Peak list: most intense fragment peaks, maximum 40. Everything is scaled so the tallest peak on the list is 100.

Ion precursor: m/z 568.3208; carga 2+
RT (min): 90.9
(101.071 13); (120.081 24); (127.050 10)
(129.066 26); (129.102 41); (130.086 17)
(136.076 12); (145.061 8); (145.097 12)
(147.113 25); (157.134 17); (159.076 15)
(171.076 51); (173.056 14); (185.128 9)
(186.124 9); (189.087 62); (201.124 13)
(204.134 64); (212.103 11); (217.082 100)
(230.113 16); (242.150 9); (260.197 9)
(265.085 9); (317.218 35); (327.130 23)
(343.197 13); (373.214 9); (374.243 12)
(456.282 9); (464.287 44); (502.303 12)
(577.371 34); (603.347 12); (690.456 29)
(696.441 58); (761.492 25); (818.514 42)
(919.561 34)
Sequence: TDTGALLFIGK - 99%
Molecular formula: C52H86N12O16 | Bonds covered: 9 of 10 | Source protein: Pigment epithelium-derived factor (SERPINF1, P36955) | Location: 401-411 | Protein's organism: Homo sapiens | Observed mass: 1134.627 Da | Residues whose order the peaks leave open: T1-D2
Assignments: 147.113 -> y(1) | 204.134 -> y(2) | 317.218 -> y(3) | 464.287 -> y(4) | 577.371 -> y(5) | 690.456 -> y(6) | 761.492 -> y(7) | 818.514 -> y(8) | 919.561 -> y(9) | 217.082 -> b(2) | 129.102 -> y(1)-H2O | 130.086 -> y(1)-NH3 | 186.124 -> y(2)-H2O | 189.087 -> a(2) | 101.071 -> int(GA-CO) | 129.066 -> int(GA) | 157.134 -> int(AL-CO) | 159.076 -> int(TG) | 185.128 -> int(AL) | 212.103 -> int(TGA-H2O) | 230.113 -> int(TGA) | 242.150 -> int(GAL) | 343.197 -> int(TGAL) | 374.243 -> int(LLF) | 120.081 -> imm F

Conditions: Material from Homo sapiens was analysed. Conditions of this sample: extract: depleted plasma, basic reversed-phase peptide fraction; fraction: 1. Tandem mass spectra were obtained by HCD.